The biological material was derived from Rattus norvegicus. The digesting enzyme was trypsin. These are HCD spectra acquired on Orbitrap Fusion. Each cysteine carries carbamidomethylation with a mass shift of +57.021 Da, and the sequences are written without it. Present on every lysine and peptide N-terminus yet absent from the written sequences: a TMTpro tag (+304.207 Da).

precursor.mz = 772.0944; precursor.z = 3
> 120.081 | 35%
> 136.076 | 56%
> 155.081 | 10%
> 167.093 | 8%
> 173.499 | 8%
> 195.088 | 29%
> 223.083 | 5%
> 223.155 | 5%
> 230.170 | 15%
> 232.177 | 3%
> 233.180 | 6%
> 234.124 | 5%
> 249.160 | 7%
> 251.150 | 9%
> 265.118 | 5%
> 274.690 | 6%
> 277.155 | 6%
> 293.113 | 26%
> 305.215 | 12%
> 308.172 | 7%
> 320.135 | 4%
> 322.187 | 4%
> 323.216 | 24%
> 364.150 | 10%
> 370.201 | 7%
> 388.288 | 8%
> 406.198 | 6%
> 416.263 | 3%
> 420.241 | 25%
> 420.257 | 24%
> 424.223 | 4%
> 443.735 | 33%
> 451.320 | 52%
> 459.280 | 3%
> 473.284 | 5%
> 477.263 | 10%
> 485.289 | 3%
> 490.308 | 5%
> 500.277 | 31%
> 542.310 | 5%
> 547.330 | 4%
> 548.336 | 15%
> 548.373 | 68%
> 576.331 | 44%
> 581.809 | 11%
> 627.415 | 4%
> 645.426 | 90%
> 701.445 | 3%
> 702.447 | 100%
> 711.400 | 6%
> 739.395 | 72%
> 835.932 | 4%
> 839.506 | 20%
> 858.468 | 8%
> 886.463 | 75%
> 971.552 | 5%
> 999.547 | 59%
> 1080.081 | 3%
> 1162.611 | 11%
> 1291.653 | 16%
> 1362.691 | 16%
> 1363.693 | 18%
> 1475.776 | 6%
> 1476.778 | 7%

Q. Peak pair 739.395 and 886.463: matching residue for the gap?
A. gap=147.068; residue=phenylalanine (F); residue mass=147.068

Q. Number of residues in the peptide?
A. It contains 15 residues.

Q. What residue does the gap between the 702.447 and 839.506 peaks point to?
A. The distance between the peaks is 137.059, which fits the residue mass of histidine (H), 137.059.

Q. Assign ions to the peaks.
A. 451.320 (y1 +K); 548.373 (y2 +P); 274.690 (y2^2); 645.426 (y3 +P); 323.216 (y3^2); 702.447 (y4 +G); 839.506 (y5 +H); 420.257 (y5^2); 420.241 (b1 +D); 477.263 (b2 +G); 576.331 (b3 +V); 739.395 (b4 +Y); 886.463 (b5 +F); 999.547 (b6 +L); 1162.611 (b7 +Y); 1291.653 (b8 +E); 1362.691 (b9 +A); 1475.776 (b10 +L); 627.415 (y3-H2O); 548.336 (a3); 711.400 (a4); 858.468 (a5); 971.552 (a6); 155.081 (int GP); 167.093 (int HG-CO); 195.088 (int HG); 223.155 (int LH-CO); 249.160 (int LY-CO); 251.150 (int LH); 265.118 (int YE-CO); 277.155 (int LY); 293.113 (int YE); 308.172 (int LHG); 322.187 (int ALH); 364.150 (int YEA); 406.198 (int LYE); 424.223 (int YFL); 120.081 (F immonium); 136.076 (Y immonium); 305.215 (cleaved tag); 1363.693 (b9 iso1); 1476.778 (b10 iso1)

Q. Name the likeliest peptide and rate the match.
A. DGVYFLYEALHGPPK (99%)

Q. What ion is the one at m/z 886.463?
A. At m/z 886.463 the ion is b5, which denotes the first 5 residues (DGVYF), charge 1+.

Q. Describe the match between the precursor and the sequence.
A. The calculated m/z is 772.0958, so the error is -1.8 ppm.

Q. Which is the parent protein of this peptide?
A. Adenylosuccinate synthetase isozyme 2 (Adss2, A6JGD7), residues 233 to 247.